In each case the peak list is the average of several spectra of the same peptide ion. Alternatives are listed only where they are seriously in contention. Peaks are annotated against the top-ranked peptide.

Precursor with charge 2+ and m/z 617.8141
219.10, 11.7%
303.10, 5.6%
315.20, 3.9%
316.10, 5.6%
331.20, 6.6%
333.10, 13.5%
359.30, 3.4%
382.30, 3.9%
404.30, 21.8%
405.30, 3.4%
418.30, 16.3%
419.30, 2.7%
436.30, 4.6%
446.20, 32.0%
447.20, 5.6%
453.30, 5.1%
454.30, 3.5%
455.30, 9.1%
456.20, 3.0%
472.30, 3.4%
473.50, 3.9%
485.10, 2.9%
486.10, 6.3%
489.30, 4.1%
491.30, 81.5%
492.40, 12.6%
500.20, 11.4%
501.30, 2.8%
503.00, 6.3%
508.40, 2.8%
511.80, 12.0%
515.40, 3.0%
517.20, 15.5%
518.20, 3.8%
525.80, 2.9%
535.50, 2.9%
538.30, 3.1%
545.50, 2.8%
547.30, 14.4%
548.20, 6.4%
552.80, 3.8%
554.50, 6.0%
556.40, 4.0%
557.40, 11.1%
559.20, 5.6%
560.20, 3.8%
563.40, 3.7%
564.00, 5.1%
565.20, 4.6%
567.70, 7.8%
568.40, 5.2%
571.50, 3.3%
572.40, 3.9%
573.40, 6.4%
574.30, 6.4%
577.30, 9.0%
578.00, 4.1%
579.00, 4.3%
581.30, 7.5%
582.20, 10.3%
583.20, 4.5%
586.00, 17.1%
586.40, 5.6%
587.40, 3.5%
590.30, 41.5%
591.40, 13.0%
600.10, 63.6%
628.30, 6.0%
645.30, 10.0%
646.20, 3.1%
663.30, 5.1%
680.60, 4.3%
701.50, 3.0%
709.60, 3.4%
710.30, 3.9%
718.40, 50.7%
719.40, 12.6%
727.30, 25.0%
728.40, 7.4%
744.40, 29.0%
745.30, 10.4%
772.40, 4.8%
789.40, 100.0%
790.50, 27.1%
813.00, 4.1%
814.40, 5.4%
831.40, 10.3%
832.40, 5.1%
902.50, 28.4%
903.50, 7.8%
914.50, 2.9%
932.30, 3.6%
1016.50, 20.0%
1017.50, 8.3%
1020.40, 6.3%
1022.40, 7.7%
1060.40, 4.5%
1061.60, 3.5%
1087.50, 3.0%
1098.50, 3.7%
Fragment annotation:
y2 +QR: 303.10
y3 +T: 404.30
y4 +S: 491.30
y5 +V: 590.30
y6 +Q: 718.40
y7 +A: 789.40
y8 +I: 902.50
y9 +N: 1016.50
y10 +A: 1087.50
b2 +M(+15.99)A: 219.10
b3 +N: 333.10
b4 +I: 446.20
b5 +A: 517.20
b6 +Q: 645.30
b7 +V: 744.40
b8 +S: 831.40
y5-H2O: 572.40
y7-NH3: 772.40
b3-H2O: 315.20
b3-NH3: 316.10
b5-NH3: 500.20
b6-NH3: 628.30
b7-NH3: 727.30
b8-NH3: 814.40
b9-H2O: 914.50
a4: 418.30
y3 iso1: 405.30
b4 iso1: 447.20
y4 iso1: 492.40
b5-NH3 iso1: 501.30
b5 iso1: 518.20
y5 iso1: 591.40
b6 iso1: 646.20
y6 iso1: 719.40
b7-NH3 iso1: 728.40
b7 iso1: 745.30
y7 iso1: 790.50
b8 iso1: 832.40
y8 iso1: 903.50
y9 iso1: 1017.50
Top candidate: M(+15.99)ANIAQVSTQR 99%
Chemical formula: C49H87N17O18S
Intensity explained: 64%
Bonds covered: 9 of 10
From protein: Probable proteasome subunit alpha type-1 (SPBC646.16, O94517)
Protein positions: 116-126
Species: Schizosaccharomyces pombe
Order not fixed by the main ion series: Q10-R11

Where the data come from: Sample from Schizosaccharomyces pombe. MS2 fragmentation method: CID. Fragments were measured at unit resolution, so match them within 0.5 m/z.